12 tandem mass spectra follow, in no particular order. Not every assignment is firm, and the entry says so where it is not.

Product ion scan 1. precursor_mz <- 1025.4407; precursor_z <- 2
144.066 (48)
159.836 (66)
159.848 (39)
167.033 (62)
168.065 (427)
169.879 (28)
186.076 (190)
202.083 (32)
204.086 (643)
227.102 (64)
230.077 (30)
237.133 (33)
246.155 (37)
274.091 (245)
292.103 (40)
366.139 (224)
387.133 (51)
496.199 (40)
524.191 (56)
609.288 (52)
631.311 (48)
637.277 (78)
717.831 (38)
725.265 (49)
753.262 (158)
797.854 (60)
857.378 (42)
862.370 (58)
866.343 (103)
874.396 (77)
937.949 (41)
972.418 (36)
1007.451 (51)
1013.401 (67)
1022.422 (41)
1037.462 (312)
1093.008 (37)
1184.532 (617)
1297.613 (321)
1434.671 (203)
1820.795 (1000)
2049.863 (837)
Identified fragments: a_2 = 202.083 | internal-PE = 227.102 | b_2 = 230.077 | y_2 = 246.155 | internal-PEC(cam) = 387.133 | internal-PEC(cam)H = 524.191 | y_5 = 631.311 | internal-PEC(cam)HL = 637.277 | y_11^2 = 717.831 | a_6 = 725.265 | b_6 = 753.262 | y_12^2 = 797.854 | y_7-17 = 857.378 | y_13^2 = 862.370 | b_7 = 866.343 | y_7 = 874.396 | b_8 = 1013.401 | y_8 = 1037.462 | y_9 = 1184.532 | y_10 = 1297.613 | y_11 = 1434.671 | y_14 = 1820.795 | precursor = 2049.863
Top hit: (cam)-GDPEC(cam)HLFYNEQQEAR [55%]; alternatively GD(cam)PEC(cam)HLFYNEQQEAR [15%]; alternatively something else [30%]

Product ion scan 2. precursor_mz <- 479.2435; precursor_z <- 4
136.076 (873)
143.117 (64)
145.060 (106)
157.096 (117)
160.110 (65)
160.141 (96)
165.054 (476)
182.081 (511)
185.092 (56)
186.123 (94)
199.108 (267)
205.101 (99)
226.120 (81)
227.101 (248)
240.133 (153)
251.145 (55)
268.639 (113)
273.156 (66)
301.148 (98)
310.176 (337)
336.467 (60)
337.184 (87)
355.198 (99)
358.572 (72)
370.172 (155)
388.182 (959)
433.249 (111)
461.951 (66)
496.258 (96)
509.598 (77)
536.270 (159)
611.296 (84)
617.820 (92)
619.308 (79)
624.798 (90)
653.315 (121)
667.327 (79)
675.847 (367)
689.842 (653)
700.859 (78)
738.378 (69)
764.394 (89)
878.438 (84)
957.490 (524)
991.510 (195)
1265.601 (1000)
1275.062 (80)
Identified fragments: imm. Y = 136.076 | b_2 = 145.060 | y_1 = 182.081 | internal-GK = 186.123 | internal-PE-28 = 199.108 | internal-PAG = 226.120 | internal-PE = 227.101 | y_4^2 = 268.639 | b_3 = 273.156 | internal-GKD = 301.148 | y_2 = 310.176 | internal-PEK-18 = 337.184 | internal-PEK = 355.198 | b_4-18 = 370.172 | b_4 = 388.182 | y_13^3 = 509.598 | y_4 = 536.270 | internal-PN(deam)HFR = 653.315 | b_13^2 = 689.842 | b_14^2 = 738.378 | b_12 = 1265.601
Top hit: SGKDPN(deam)HFRPAGLPEKY [85%]; alternatively something else [15%]
Intensity explained: 64% | Protein: Serum amyloid A-1 protein (SAA1, P0DJI8) | Protein positions: 106-122 | Order taken from the database: S1-G2, P5-G12

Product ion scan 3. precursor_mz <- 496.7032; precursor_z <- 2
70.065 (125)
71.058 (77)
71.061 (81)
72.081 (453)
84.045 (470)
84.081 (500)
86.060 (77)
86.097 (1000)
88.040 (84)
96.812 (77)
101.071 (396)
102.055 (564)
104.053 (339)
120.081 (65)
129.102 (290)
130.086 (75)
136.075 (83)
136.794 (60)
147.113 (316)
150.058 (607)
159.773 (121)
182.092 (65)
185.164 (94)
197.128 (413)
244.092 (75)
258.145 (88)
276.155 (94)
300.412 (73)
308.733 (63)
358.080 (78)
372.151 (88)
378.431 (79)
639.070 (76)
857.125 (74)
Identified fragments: no assignments
Top hit: unidentified

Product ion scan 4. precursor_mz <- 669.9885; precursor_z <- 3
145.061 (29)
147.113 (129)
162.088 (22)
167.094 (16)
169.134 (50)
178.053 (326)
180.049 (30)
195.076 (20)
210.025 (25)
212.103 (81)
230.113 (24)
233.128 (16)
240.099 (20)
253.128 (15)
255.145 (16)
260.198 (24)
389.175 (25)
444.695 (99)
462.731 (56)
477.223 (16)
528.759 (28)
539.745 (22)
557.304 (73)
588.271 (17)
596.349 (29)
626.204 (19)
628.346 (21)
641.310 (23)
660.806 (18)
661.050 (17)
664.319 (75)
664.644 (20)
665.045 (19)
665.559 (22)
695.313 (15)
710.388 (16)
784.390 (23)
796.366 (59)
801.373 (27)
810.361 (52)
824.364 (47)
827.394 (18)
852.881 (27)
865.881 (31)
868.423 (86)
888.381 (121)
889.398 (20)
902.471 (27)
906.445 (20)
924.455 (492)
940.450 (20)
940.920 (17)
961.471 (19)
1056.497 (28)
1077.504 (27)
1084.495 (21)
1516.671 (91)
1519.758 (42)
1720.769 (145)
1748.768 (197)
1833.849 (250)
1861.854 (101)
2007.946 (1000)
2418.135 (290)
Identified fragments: no assignments
Top hit: no confident match

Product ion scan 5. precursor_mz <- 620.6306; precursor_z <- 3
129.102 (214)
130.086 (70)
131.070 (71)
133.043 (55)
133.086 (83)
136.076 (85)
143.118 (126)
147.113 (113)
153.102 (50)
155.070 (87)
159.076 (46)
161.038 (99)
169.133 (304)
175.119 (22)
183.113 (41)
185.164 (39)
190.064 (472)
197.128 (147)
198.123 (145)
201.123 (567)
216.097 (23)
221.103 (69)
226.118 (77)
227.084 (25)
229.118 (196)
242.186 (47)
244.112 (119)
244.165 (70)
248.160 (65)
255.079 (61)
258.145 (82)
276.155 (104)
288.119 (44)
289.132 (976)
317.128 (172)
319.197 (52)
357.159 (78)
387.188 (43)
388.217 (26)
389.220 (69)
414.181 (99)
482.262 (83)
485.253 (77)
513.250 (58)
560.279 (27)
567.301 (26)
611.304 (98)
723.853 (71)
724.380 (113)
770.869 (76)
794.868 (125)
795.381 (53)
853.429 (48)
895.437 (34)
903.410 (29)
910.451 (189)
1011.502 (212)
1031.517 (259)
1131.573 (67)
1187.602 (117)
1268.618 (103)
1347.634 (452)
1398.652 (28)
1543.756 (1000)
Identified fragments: y_1-18 = 129.102 | y_1-17 = 130.086 | imm. C(cam) = 133.043 | y_1 = 147.113 | internal-VP-28 = 169.133 | a_1 = 190.064 | internal-VP = 197.128 | y_2-18 = 258.145 | y_2 = 276.155 | a_2 = 289.132 | b_2 = 317.128 | internal-PVC(cam) = 357.159 | y_3-18 = 387.188 | b_3 = 414.181 | a_4 = 485.253 | b_4 = 513.250 | y_12^2 = 723.853 | y_8 = 1031.517 | y_10 = 1187.602 | y_11 = 1347.634 | y_13 = 1543.756
Top hit: (cam)-C(cam)VPVC(cam)GVPREPFEEK [65%]; alternatively something else [35%]

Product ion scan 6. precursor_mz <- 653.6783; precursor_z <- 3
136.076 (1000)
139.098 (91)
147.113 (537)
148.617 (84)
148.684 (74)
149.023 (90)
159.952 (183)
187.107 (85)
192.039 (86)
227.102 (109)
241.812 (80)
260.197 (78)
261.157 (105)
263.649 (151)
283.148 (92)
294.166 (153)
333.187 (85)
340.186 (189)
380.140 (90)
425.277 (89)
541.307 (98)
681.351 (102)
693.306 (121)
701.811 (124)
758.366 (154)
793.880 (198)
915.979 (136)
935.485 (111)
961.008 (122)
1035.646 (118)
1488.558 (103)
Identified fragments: imm. Y = 136.076 | y_1 = 147.113 | y_2 = 260.197 | b_5 = 541.307 | b_12-17^2 = 693.306 | b_12^2 = 701.811 | b_13^2 = 758.366 | b_14^2 = 793.880 | y_16^2 = 915.979
Top hit: KNQGILEFYGDDIALLK plus a sodium ion in place of a proton (+21.982 Da), site not determined [40%]; alternatively something else [60%]

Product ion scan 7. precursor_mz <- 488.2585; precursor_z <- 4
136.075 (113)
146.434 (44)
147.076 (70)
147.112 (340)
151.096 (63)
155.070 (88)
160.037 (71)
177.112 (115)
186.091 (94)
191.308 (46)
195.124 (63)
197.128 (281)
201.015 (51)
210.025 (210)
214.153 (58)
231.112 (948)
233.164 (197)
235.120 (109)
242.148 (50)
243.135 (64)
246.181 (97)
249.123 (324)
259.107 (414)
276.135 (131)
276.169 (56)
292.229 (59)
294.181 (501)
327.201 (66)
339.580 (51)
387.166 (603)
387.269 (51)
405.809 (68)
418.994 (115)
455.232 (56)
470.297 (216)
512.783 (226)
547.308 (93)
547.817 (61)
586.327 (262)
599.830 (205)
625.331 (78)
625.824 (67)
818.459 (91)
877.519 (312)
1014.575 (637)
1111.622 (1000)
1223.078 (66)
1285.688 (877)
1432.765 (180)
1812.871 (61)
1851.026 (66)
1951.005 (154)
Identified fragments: y_1 = 147.112 | internal-QL-28 = 214.153 | internal-PH = 235.120 | internal-QL = 242.148 | a_2 = 249.123 | b_2-18 = 259.107 | internal-FQ = 276.135 | y_2-18 = 276.169 | y_2 = 294.181 | b_3-18 = 387.166 | y_9-18^2 = 547.308 | y_10^2 = 599.830 | y_7 = 877.519 | y_8 = 1014.575 | y_9 = 1111.622 | y_11 = 1285.688 | y_12 = 1432.765
Top hit: EFQLFSSPHGK(cam)DLLFK [45%]; alternatively EFQLFSSPHGKD(cam)LLFK [20%]; alternatively something else [35%]

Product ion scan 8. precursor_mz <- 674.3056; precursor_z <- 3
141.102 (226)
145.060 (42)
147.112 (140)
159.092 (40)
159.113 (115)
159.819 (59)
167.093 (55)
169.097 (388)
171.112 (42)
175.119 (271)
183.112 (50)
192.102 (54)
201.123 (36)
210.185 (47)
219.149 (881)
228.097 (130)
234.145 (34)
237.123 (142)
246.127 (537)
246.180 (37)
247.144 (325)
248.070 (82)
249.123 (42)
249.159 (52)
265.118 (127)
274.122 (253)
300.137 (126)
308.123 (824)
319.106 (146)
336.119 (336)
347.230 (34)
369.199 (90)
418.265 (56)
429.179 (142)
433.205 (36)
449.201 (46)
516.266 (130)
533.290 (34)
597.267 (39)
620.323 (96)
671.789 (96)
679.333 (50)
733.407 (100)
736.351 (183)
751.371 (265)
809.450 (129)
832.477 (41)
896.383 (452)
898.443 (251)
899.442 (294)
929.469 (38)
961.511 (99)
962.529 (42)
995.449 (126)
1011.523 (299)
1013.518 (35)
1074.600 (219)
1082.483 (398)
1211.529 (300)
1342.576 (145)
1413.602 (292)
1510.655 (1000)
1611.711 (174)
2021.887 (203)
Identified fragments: internal-PA-28 = 141.102 | internal-PA = 169.097 | y_1 = 175.119 | a_2 = 219.149 | internal-YT-28 = 237.123 | b_2 = 247.144 | internal-YT = 265.118 | internal-PAM = 300.137 | y_2 = 369.199 | internal-PAME = 429.179 | internal-YTPA = 433.205 | y_3 = 516.266 | y_9-18^2 = 597.267 | y_10^2 = 671.789 | y_5 = 736.351 | y_6 = 896.383 | y_7 = 995.449 | y_8 = 1082.483 | y_9 = 1211.529 | b_12 = 1342.576 | y_11 = 1413.602 | y_12 = 1510.655 | y_13 = 1611.711
Top hit: FVYTPAMESVC(cam)GYFH(cam)R [90%]
Intensity explained: 53% | Protein: Metalloproteinase inhibitor 1 (TIMP1, P01033) | Protein positions: 83-98 | Order taken from the database: F1-V2

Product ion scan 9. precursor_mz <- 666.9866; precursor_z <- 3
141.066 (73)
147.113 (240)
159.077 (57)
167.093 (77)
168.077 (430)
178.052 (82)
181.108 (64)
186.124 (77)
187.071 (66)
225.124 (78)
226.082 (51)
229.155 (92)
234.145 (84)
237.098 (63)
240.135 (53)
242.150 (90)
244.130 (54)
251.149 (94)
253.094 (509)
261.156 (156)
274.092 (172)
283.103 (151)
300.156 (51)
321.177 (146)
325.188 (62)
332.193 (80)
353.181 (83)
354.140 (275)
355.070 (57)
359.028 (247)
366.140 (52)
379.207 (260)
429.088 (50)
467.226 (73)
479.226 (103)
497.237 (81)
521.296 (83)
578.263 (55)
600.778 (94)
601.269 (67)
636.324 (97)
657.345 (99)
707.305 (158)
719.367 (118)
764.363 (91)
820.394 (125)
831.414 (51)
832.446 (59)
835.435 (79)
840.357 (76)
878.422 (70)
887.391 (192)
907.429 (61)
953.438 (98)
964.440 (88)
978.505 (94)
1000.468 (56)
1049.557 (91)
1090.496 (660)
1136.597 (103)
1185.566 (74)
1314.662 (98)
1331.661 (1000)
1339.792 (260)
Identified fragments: no assignments
Top hit: unknown

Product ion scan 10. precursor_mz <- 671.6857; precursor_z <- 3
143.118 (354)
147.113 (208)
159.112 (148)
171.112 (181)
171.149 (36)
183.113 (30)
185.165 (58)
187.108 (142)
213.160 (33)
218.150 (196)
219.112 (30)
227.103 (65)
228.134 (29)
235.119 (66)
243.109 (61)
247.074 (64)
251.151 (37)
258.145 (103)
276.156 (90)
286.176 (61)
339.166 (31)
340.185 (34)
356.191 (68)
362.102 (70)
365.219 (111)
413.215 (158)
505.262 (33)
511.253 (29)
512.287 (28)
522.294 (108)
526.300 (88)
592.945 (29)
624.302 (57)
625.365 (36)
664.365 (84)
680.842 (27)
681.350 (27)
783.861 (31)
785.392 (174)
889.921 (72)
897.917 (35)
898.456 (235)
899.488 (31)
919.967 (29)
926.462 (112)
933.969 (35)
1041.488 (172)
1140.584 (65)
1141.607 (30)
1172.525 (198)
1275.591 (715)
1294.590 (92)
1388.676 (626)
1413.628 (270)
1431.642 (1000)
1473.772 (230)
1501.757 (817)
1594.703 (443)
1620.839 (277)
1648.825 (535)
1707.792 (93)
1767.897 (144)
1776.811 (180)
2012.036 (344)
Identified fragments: no assignments
Top hit: none found

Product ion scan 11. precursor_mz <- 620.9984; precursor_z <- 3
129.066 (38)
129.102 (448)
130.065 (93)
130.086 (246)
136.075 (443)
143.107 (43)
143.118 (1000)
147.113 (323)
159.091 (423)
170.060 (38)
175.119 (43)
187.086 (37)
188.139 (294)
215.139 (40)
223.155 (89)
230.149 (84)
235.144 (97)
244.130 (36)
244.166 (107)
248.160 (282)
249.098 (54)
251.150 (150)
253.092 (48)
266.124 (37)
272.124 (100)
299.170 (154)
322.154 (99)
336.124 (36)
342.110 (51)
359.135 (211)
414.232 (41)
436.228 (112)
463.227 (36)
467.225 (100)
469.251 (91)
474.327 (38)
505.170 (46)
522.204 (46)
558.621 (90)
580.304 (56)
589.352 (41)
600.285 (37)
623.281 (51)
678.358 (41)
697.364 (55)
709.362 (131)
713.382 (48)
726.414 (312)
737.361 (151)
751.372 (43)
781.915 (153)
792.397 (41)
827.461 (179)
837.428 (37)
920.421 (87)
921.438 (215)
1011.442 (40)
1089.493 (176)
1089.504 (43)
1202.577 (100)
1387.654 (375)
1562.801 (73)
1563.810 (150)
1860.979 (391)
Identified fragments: y_1-18 = 129.102 | y_1-17 = 130.086 | a_1 = 143.118 | y_1 = 147.113 | internal-LT = 215.139 | internal-HL-28 = 223.155 | y_2-18 = 230.149 | y_2 = 248.160 | internal-HL = 251.150 | internal-HD = 253.092 | internal-QH = 266.124 | b_2 = 299.170 | y_7^2 = 414.232 | b_3 = 436.228 | internal-LTHD = 467.225 | y_4 = 474.327 | y_5 = 589.352 | b_5 = 678.358 | y_12^2 = 713.382 | y_6 = 726.414 | y_13^2 = 781.915 | b_6 = 792.397 | y_7 = 827.461 | y_14-17^2 = 837.428 | b_7 = 921.438 | b_11 = 1387.654 | y_13 = 1562.801 | precursor = 1860.979
Top hit: (cam)-LQHLENELTHDIITK [70%]; alternatively something else [30%]

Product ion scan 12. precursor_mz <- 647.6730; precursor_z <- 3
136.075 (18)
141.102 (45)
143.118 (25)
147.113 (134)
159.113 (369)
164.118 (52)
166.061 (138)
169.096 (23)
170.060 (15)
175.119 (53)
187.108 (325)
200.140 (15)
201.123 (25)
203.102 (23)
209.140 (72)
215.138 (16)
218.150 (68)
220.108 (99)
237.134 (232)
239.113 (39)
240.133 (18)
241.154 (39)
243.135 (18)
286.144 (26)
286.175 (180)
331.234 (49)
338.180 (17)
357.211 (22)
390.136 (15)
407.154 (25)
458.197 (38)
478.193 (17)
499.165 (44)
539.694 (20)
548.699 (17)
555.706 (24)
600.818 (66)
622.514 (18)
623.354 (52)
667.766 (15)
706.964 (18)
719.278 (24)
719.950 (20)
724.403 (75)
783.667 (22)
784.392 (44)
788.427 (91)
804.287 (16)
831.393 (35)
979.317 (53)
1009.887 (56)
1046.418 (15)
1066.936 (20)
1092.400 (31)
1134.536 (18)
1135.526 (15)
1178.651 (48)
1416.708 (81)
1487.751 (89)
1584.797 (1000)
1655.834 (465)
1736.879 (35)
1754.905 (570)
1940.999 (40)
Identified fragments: a_2 = 159.113 | b_2-18 = 169.096 | y_1 = 175.119 | b_2 = 187.108 | internal-LT = 215.138 | internal-APA = 240.133 | b_3 = 286.175 | b_4 = 357.211 | internal-PATD(na) = 407.154 | y_5 = 623.354 | y_6 = 724.403 | y_15-17^2 = 784.392 | y_11 = 1178.651 | y_13 = 1416.708 | y_14 = 1487.751 | y_15 = 1584.797 | y_16 = 1655.834 | y_17-18 = 1736.879 | y_17 = 1754.905 | precursor = 1940.999
Top hit: SVVAPATDGGLNLTSTFLR with a sodium ion in place of a proton (+21.982 Da); the site is not settled [90%]
Protein: Prostaglandin-H2 D-isomerase (PTGDS, P41222) | Protein positions: 67-85

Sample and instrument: Organism of origin: Homo sapiens. Label-free proteomics of cerebrospinal fluid from children with bacterial meningitis, viral meningitis and non-infected hospital controls. The aim is to find proteins that distinguish bacterial meningitis from the other groups as diagnostic biomarkers. The sample was digested using trypsin. Acquisition instrument: Q Exactive. Note that fragments of known charge are reported as if singly charged.